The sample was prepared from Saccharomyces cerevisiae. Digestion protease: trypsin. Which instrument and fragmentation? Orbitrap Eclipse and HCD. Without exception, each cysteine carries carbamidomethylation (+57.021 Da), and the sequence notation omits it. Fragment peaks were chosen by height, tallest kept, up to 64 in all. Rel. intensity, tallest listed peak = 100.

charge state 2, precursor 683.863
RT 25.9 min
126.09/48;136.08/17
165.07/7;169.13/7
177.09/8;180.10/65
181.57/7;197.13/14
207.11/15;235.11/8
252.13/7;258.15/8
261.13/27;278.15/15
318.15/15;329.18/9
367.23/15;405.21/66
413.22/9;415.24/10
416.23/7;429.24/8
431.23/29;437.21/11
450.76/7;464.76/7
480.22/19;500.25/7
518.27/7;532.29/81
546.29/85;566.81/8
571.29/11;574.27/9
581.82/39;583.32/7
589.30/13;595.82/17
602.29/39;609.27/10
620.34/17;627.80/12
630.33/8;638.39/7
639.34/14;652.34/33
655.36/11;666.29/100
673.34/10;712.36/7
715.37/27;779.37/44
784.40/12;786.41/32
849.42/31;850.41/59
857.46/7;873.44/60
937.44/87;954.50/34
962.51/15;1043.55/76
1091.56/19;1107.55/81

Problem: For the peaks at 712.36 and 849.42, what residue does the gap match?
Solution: They sit 137.06 apart, and that matches histidine (H) (residue mass 137.06).

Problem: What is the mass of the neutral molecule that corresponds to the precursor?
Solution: 1365.711 Da, calculated as (m/z − 1.00728) × 2.

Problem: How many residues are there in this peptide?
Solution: It has 11 residues.

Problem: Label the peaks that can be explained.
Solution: 126.09 = immonium K(ac)-NH3, 136.08 = immonium Y, 177.09 = y2+, 207.11 = a2+, 235.11 = b2+, 258.15 = y3-H2O+, 405.21 = b3+, 413.22 = y4+, 437.21 = internal-HEK(ac), 546.29 = b8++, 566.81 = y9++, 574.27 = internal-HEK(ac)H, 583.32 = y5+, 595.82 = b9++, 630.33 = b10-H2O++, 639.34 = b10++, 655.36 = b5+, 712.36 = y6+, 784.40 = b6+, 849.42 = y7+, 954.50 = b7+, 962.51 = y8+, 1091.56 = b8+

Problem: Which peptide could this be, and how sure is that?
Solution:
#1 YAK(ac)IHEK(ac)HVSA - probable

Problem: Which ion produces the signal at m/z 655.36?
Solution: At m/z 655.36 the ion is b5+, which denotes the first 5 residues (YAKIH), charge 1+.